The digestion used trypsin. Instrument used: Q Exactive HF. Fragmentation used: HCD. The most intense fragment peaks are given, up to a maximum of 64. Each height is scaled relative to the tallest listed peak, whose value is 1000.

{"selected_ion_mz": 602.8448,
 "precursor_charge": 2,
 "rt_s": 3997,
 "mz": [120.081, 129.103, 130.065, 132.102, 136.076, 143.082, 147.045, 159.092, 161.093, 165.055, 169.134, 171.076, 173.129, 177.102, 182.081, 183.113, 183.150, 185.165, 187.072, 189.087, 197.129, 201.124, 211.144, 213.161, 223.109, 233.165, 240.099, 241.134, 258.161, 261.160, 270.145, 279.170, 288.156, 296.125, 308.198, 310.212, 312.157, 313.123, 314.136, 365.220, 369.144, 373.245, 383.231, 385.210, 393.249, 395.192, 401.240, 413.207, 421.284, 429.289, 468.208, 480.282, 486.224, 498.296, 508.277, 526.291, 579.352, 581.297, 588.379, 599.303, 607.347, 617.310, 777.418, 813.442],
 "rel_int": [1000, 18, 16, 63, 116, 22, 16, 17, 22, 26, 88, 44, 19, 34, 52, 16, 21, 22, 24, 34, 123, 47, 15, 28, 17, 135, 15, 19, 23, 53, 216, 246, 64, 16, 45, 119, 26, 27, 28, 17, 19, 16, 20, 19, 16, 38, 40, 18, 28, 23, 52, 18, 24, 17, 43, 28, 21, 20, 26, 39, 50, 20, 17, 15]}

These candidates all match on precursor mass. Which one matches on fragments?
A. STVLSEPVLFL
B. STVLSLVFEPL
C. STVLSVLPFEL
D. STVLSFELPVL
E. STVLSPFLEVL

Choice A (STVLSEPVLFL). Count of matched b and y ions: 8 for A, 4 for B, 4 for C, 4 for D and 4 for E.

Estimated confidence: 99%
Marked peaks: {"immonium F": 120.081, "y2": 279.170, "b3-H2O": 270.145, "int(PV)": 197.129, "int(PVL)": 310.212, "int(PV-CO)": 169.134, "b3": 288.156, "y1": 132.102, "y2-H2O": 261.160, "int(TV)": 201.124, "b2-H2O": 171.076, "b4": 401.240, "b6-H2O": 599.303, "b2": 189.087, "int(VL)": 213.161, "int(SEP)": 314.136, "y5": 588.379, "a2": 161.093, "int(VL-CO)": 185.165, "b6": 617.310, "b4-H2O": 383.231, "int(TV-CO)": 173.129, "a4": 373.245, "int(TV-H2O)": 183.113, "int(SEP-H2O)": 296.125, "b8": 813.442}